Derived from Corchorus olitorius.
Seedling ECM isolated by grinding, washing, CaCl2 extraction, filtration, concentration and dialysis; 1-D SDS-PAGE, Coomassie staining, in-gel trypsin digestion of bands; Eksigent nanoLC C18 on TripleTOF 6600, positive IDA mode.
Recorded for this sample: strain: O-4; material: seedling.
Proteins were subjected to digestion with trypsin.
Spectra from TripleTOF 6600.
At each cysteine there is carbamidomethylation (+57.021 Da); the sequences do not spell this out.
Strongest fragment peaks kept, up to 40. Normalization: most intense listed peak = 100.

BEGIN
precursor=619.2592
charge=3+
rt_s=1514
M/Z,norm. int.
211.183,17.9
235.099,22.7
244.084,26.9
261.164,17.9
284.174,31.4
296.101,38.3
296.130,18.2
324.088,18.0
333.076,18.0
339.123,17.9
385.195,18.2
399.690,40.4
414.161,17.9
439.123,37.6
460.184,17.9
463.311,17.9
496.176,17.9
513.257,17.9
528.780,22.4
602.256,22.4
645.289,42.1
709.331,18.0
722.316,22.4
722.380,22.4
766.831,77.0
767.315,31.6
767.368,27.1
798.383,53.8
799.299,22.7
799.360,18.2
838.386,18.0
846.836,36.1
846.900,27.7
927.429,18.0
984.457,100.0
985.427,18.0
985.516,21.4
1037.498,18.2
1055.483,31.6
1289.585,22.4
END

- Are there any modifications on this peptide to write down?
  No, none to report.

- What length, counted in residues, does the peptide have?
  Length: 17 residues.

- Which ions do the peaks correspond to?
  261.164: y(2)+ | 296.101: a(2)+ | 399.690: y(7)++ | 439.123: b(3)+ | 645.289: y(12)++ | 709.331: y(14)++ | 766.831: y(15)++ | 798.383: y(7)+ | 846.836: y(16)++ | 927.429: y(8)+ | 984.457: y(9)+ | 1037.498: y(10)-H2O+ | 1055.483: y(10)+ | 1289.585: y(12)+

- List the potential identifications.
  YCDGASFAGEGHDEVNK
Est. probability: 99%

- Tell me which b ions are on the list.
  b3.

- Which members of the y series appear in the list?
  y2, y7, y8, y9, y10, y12, y14, y15 and y16.

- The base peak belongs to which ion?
  At m/z 984.457 the ion is y(9)+, which denotes the last 9 residues (GEGHDEVNK), charge 1+.

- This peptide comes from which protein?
  Pectin acetylesterase (COLO4_23105, A0A1R3II95), residues 149 to 165; it is shared, with other genes numbering 1.